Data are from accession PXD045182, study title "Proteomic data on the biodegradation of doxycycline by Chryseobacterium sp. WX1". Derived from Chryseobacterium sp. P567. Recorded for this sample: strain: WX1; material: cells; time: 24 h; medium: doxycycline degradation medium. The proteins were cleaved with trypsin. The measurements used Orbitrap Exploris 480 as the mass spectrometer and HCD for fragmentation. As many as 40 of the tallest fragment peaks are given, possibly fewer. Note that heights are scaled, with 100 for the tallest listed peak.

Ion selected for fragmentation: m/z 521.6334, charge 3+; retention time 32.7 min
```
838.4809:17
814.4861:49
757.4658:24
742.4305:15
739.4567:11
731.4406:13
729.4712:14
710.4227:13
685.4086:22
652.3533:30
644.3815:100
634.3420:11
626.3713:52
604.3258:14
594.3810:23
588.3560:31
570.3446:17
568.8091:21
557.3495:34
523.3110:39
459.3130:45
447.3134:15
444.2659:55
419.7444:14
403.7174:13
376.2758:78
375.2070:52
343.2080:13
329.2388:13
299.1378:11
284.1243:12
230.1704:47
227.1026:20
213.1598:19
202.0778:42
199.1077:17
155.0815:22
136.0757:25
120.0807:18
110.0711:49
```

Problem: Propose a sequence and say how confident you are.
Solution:
1. (tmt)-VDISLGPEM(ox)K(tmt), probability 0.99

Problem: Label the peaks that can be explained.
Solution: 376.2758 y1 | 523.3110 y2 | 652.3533 y3 | 375.2070 y4++ | 403.7174 y5++ | 329.2388 b1 | 444.2659 b2 | 557.3495 b3 | 644.3815 b4 | 757.4658 b5 | 814.4861 b6 | 459.3130 y2-CH4SO | 588.3560 y3-CH4SO | 634.3420 y3-H2O | 685.4086 y4-CH4SO | 343.2080 y4-CH4SO++ | 742.4305 y5-CH4SO | 626.3713 b4-H2O | 739.4567 b5-H2O | 729.4712 a5 | 155.0815 GP internal | 199.1077 PE-CO internal | 227.1026 PE internal | 284.1243 GPE internal | 230.1704 intact tag